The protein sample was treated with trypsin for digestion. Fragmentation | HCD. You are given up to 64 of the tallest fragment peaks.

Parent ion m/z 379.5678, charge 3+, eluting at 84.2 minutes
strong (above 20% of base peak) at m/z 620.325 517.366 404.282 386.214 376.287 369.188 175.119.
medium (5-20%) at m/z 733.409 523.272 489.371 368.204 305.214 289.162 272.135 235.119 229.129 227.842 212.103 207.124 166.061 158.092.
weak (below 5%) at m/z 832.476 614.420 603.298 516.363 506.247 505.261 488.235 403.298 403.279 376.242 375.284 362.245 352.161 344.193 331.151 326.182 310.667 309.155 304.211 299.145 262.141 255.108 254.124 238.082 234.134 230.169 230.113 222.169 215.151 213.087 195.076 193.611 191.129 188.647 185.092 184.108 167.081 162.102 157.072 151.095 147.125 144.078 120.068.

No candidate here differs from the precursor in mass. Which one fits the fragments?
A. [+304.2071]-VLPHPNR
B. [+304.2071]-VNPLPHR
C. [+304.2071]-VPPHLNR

A, sequence [+304.2071]-VLPHPNR. The matched b and y ions number 13 for A, 3 for B and 4 for C.

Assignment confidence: 99%
Assigned peaks: 386.214 [y3+], 517.366 [b2+], 404.282 [b1+], 620.325 [y5+], 175.119 [y1+], 376.287 [a1+], 369.188 [y3-NH3+], 523.272 [y4+], 235.119 [int PH], 305.214 [tag ion], 733.409 [y6+], 272.135 [y2-NH3+], 207.124 [int PH-CO], 212.103 [int PN], 289.162 [y2+], 158.092 [y1-NH3+], 368.204 [y3-H2O+], 489.371 [a2+], 262.141 [y4++], 310.667 [y5++], 614.420 [b3+], 193.611 [y3++], 506.247 [y4-NH3+], 603.298 [y5-NH3+], 184.108 [int PN-CO], 505.261 [y4-H2O+], 376.242 [b4++]